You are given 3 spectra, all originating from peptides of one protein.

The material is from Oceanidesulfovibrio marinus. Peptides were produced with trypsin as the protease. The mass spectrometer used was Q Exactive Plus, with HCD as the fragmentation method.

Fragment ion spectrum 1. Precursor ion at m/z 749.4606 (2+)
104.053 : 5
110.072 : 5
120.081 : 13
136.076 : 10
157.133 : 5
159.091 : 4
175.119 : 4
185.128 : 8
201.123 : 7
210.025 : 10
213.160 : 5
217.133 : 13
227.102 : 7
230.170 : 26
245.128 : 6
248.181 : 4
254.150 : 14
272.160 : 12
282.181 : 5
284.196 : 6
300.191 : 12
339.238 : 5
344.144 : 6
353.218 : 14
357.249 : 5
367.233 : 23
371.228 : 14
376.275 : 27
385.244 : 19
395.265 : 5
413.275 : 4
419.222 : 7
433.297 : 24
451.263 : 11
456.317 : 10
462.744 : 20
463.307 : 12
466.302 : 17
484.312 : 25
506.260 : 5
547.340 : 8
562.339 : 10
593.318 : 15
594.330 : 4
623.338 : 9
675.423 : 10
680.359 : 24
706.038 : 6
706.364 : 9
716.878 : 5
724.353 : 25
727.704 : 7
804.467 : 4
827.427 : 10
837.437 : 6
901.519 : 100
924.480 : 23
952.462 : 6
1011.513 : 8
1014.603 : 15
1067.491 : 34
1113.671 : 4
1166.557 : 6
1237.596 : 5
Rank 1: ALSLVIPELEGK[+229.1629]
ID confidence: very strong, 99%
Runners-up: none in contention
Matched peaks:
  376.28 y1
  433.30 y2
  562.34 y3
  675.42 y4
  804.47 y5
  901.52 y6
  451.26 y6^2+
  1014.60 y7
  1113.67 y8
  185.13 b2
  272.16 b3
  385.24 b4
  484.31 b5
  254.15 b3-H2O
  367.23 b4-H2O
  466.30 b5-H2O
  157.13 a2
  357.25 a4
  456.32 a5
  201.12 internal LS
  213.16 internal LV
  227.10 internal PE
  282.18 internal SLV-H2O
  300.19 internal SLV
  413.28 internal LSLV
  230.17 intact tag

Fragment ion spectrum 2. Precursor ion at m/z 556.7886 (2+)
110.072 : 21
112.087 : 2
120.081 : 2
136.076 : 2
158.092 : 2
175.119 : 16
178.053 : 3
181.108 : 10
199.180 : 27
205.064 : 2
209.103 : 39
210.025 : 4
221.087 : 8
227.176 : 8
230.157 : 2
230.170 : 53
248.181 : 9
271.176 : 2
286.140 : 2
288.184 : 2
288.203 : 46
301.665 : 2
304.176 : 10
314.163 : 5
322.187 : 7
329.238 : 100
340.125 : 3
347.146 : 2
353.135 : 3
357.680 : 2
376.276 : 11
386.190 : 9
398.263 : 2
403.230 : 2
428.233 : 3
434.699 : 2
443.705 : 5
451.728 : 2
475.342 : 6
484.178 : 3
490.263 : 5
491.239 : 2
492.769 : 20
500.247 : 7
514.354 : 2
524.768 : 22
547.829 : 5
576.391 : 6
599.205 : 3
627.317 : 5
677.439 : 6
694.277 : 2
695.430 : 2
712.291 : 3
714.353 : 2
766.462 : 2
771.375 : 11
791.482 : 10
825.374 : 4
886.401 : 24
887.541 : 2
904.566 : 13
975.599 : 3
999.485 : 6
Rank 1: ILDGSHSDLR
ID confidence: very strong, 99%
Runners-up: none in contention
Matched peaks:
  175.12 y1
  288.20 y2
  403.23 y3
  490.26 y4
  627.32 y5
  314.16 y5^2+
  714.35 y6
  357.68 y6^2+
  771.38 y7
  386.19 y7^2+
  886.40 y8
  443.71 y8^2+
  999.49 y9
  500.25 y9^2+
  227.18 b2
  825.37 b8
  158.09 y1-NH3
  271.18 y2-NH3
  434.70 y8-H2O^2+
  491.24 y9-H2O^2+
  199.18 a2
  286.14 internal LDG
  340.13 internal HSD
  110.07 Imm-H
  112.09 Imm-R-NH3

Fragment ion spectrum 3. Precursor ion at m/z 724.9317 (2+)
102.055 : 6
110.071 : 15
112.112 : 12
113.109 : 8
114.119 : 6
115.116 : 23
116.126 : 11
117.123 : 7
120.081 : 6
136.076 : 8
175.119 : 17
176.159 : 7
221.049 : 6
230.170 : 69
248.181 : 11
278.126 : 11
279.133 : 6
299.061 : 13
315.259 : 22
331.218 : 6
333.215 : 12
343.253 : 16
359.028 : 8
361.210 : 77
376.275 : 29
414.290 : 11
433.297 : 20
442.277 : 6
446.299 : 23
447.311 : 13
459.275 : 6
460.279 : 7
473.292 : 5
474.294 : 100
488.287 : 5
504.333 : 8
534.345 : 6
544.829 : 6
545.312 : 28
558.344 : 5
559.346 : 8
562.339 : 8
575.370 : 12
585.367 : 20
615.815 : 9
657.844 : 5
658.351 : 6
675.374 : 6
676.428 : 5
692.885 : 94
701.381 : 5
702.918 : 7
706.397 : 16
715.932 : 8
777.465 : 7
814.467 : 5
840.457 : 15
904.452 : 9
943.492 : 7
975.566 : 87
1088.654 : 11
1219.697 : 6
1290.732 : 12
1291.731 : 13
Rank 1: [+229.1629]-MIPTTTGAAK[+229.1629]
ID confidence: very strong, 99%
Runners-up: none in contention
Matched peaks:
  376.28 y1
  447.31 y2
  575.37 y4
  777.47 y6
  975.57 y8
  488.29 y8^2+
  1088.65 y9
  544.83 y9^2+
  361.21 b1
  474.29 b2
  558.34 y4-NH3
  333.22 a1
  446.30 a2
  230.17 intact tag

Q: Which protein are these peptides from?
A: Glyceraldehyde-3-phosphate dehydrogenase (gap, A0A6P1ZHM0).

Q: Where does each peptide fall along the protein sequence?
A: ILDGSHSDLR (185-194), MIPTTTGAAK (203-212), ALSLVIPELEGK (213-224).

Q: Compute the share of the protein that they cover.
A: A total of 32 of 332 residues (10%).